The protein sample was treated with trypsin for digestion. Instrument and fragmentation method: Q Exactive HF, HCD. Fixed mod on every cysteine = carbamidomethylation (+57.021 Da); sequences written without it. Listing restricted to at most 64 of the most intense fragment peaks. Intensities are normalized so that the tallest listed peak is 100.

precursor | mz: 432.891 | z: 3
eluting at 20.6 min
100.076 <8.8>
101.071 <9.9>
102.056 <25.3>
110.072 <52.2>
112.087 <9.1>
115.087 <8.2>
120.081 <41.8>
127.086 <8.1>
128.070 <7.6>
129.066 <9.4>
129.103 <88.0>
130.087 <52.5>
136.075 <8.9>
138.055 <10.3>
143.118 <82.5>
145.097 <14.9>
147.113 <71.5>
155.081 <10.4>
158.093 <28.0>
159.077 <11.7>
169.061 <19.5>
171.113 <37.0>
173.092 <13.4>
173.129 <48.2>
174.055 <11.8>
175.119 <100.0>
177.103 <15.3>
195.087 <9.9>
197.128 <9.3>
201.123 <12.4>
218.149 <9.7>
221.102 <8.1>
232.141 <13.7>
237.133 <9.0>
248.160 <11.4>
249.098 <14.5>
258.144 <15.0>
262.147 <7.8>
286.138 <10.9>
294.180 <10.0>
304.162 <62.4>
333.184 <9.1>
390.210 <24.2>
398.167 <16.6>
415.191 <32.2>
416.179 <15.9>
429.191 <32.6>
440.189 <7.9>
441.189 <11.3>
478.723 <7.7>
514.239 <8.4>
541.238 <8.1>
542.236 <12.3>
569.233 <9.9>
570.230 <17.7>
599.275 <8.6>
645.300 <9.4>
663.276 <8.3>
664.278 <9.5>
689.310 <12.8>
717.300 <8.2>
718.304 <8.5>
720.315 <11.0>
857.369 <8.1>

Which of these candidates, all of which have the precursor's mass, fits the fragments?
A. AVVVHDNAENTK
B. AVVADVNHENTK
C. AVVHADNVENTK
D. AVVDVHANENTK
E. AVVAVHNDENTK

E; AVVAVHNDENTK. Count the b and y ions that match: 4 for A, 5 for B, 4 for C, 4 for D and 8 for E.

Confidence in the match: high
Interpreted peaks:
102.06: imm E
110.07: imm H
129.10: y1-H2O
130.09: y1-NH3
143.12: a2
147.11: y1
171.11: b2
173.09: y3-NH3++
248.16: y2
429.19: y7++
478.72: y8++
514.24: y9++
720.32: y6
857.37: y7